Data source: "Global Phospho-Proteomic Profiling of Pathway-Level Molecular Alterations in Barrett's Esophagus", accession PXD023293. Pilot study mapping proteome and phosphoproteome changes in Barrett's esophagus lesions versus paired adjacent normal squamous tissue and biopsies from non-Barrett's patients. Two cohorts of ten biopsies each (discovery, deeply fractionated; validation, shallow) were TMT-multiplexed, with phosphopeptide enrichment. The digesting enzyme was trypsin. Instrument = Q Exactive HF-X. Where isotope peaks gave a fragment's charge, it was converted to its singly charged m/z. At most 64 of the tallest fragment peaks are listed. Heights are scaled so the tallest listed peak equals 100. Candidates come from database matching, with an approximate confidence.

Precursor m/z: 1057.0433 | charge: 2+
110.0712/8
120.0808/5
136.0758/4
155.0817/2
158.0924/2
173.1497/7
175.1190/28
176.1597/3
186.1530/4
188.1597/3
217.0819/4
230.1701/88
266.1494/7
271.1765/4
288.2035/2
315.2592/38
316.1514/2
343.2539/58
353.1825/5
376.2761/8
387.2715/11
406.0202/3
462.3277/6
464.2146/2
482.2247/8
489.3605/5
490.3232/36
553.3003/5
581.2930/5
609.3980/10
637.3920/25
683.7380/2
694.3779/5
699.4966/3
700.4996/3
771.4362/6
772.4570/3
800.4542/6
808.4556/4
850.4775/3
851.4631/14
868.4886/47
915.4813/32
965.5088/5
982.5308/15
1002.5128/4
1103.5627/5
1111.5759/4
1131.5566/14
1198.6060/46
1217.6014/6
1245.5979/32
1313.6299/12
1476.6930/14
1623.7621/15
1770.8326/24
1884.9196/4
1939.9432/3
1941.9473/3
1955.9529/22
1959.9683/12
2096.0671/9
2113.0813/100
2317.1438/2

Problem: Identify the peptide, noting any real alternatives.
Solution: [TMT6plex]-IFFYDSENPPASEVLR
Match probability: 99%
Other possibilities: none in contention

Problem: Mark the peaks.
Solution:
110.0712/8 ?
120.0808/5 imm F
136.0758/4 imm Y
155.0817/2 ?
158.0924/2 y1-NH3
173.1497/7 ?
175.1190/28 y1
176.1597/3 ?
186.1530/4 ?
188.1597/3 ?
217.0819/4 int(SE)
230.1701/88 intact tag
266.1494/7 int(PPA)
271.1765/4 y2-NH3
288.2035/2 y2
315.2592/38 a1
316.1514/2 int(SEV)
343.2539/58 b1
353.1825/5 int(PPAS)
376.2761/8 ?
387.2715/11 y3
406.0202/3 ?
462.3277/6 a2
464.2146/2 ?
482.2247/8 int(PPASE)
489.3605/5 ?
490.3232/36 b2
553.3003/5 ?
581.2930/5 int(PPASEV)
609.3980/10 a3
637.3920/25 b3
683.7380/2 ?
694.3779/5 ?
699.4966/3 ?
700.4996/3 ?
771.4362/6 y7
772.4570/3 a4
800.4542/6 b4
808.4556/4 ?
850.4775/3 y8-H2O
851.4631/14 y8-NH3
868.4886/47 y8
915.4813/32 b5
965.5088/5 y9-NH3
982.5308/15 y9
1002.5128/4 b6
1103.5627/5 a7
1111.5759/4 y10
1131.5566/14 b7
1198.6060/46 y11
1217.6014/6 a8
1245.5979/32 b8
1313.6299/12 y12
1476.6930/14 y13
1623.7621/15 y14
1770.8326/24 y15
1884.9196/4 ?
1939.9432/3 ?
1941.9473/3 ?
1955.9529/22 ?
1959.9683/12 ?
2096.0671/9 ?
2113.0813/100 precursor
2317.1438/2 ?